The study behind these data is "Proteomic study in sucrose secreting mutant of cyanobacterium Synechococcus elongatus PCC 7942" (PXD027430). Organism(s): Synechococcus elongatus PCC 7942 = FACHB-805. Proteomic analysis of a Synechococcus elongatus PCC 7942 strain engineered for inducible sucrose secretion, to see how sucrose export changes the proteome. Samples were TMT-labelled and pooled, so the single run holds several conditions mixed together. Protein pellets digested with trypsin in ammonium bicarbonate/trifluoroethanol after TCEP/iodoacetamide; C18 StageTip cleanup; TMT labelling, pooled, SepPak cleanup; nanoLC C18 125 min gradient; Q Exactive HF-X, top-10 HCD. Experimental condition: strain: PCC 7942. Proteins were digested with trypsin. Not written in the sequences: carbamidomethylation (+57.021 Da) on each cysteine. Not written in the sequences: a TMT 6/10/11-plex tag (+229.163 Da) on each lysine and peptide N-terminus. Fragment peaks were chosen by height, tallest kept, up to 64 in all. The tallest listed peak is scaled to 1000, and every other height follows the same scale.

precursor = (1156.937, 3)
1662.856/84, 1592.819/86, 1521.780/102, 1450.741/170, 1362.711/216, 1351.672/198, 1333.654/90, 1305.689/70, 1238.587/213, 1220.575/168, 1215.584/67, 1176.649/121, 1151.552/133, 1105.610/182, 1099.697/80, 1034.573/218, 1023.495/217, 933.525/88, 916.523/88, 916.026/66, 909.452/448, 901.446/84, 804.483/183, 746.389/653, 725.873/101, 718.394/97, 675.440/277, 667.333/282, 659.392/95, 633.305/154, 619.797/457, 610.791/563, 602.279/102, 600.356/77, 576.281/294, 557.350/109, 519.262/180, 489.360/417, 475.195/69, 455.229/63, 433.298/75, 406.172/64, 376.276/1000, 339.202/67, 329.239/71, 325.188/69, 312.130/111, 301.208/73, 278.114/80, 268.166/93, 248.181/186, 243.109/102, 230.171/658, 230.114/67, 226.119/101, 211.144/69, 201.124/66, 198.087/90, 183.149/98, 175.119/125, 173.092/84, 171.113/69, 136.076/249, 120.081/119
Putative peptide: SSDNIYNQSLVAATIATQGEAATEEWIK (prob. 0.99)
Modified residues: only the fixed ones | Theoretical neutral mass: 3467.7826 Da | Bonds covered: 22 of 27 | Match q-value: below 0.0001
Fragment matches:
136.076,immonium Y
171.113,VA internal
173.092,AT internal
201.124,SL internal
230.114,TQ internal
230.171,intact tag
243.109,NQ internal
278.114,YN internal
376.276,y1
406.172,YNQ internal
489.360,y2
519.262,b3
633.305,b4
675.440,y3
718.394,a5
746.389,b5
804.483,y4
909.452,b6
933.525,y5
1023.495,b7
1034.573,y6
1105.610,y7
1151.552,b8
1176.649,y8
1220.575,b9-18
1238.587,b9
1305.689,y9
1333.654,b10-18
1351.672,b10
1362.711,y10
1450.741,b11
1521.780,b12
1592.819,b13
1662.856,y13